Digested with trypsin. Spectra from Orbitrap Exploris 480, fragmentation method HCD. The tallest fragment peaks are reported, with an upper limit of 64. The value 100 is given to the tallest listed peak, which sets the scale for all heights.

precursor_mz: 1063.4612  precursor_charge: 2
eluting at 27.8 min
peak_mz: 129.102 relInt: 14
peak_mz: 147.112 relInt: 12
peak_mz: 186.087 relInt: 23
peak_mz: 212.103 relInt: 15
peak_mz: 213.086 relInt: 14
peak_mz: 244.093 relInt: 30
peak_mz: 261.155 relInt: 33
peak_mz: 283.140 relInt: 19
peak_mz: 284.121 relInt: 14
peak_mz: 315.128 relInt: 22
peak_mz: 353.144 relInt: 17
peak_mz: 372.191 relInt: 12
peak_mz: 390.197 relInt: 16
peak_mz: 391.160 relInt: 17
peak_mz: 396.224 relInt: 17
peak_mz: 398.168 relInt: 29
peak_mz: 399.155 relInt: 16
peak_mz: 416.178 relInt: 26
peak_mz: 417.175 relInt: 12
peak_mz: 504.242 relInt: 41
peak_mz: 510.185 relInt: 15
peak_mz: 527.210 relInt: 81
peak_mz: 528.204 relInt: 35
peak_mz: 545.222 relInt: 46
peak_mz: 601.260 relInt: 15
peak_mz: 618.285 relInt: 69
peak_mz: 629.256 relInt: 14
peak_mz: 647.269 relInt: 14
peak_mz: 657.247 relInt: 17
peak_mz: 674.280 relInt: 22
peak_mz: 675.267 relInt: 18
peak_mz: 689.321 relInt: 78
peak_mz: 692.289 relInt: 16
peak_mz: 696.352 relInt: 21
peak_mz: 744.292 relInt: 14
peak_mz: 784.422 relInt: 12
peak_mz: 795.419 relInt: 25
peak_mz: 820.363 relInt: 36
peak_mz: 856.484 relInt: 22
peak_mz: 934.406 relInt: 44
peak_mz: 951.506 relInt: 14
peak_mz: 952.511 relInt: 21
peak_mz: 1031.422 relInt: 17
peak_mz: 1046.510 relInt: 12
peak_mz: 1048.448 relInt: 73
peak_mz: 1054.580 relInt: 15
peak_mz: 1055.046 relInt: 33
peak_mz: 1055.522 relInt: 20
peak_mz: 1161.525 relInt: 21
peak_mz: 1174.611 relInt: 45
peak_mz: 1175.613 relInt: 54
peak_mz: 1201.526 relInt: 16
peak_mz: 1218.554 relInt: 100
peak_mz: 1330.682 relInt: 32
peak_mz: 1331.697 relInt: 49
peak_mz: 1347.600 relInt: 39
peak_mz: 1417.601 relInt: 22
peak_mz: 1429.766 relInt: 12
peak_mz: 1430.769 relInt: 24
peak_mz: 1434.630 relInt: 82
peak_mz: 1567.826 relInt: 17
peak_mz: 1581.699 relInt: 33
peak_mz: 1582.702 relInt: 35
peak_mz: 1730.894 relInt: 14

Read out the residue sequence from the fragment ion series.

Converting the precursor at m/z 1063.4612 (2+) to neutral mass gives 2124.908 Da.

y ladder, read from the C-terminal end, beginning with water plus a proton (19.018):
y1 147.112: +128.094 = K
y2 261.155: +114.043 = N
y3 390.197: +129.042 = E
y4 504.242: +114.045 = N
y5 618.285: +114.043 = N
y6 689.321: +71.036 = A
y7 820.363: +131.042 = M
y8 934.406: +114.043 = N
y9 1048.448: +114.042 = N
y10 1161.525: +113.077 = L/I
y11 1218.554: +57.029 = G
y12 1347.600: +129.046 = E
y13 1434.630: +87.030 = S
y14 1581.699: +147.069 = F
Whole peptide (MH+) minus the last y ion: 544.22 = a stretch of undetermined residues

Stepping through the b ions from the N-terminus, beginning from a proton (1.007):
b ion 416.178: +415.171 = a stretch of undetermined residues
b ion 545.222: +129.044 = E
b ion 692.289: +147.067 = F

That gives (415.171 Da)EFSEGLNNMANNENK; these steps do not settle the rest. L is written for L/I.

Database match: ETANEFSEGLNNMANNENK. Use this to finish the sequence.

- ETAN: calculated 415.170, observed 415.171
Whole peptide: calculated 2124.902 Da, measured 2124.908.

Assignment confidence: 99%
Annotated peaks: 1218.554 y11 | 1434.630 y13 | 527.210 b5-H2O | 689.321 y6 | 1048.448 y9 | 618.285 y5 | 545.222 b5 | 934.406 y8 | 504.242 y4 | 1347.600 y12 | 820.363 y7 | 1582.702 y14 isotope | 261.155 y2 | 1581.699 y14 | 244.093 int NE | 398.168 b4-H2O | 416.178 b4 | 186.087 int AN | 315.128 int ANE | 674.280 b6-H2O | 1417.601 y13-NH3 | 1161.525 y10 | 675.267 b6-NH3 | 1031.422 y9-NH3 | 391.160 int NEF | 692.289 b6 | 1201.526 y11-NH3 | 399.155 b4-NH3 | 390.197 y3 | 601.260 y5-NH3 | 284.121 b3-H2O | 129.102 y1-H2O | 213.086 b2-H2O | 147.112 y1 | 372.191 y3-H2O
Likely interfering peptide: NPAIYHVGVPTISGTGAEVSR/2 at m/z 1063.06, with 212.103 b2 | 283.140 b3 | 396.224 b4 | 795.419 b7 | 951.506 b9 | 1174.611 y12 | 1429.766 y15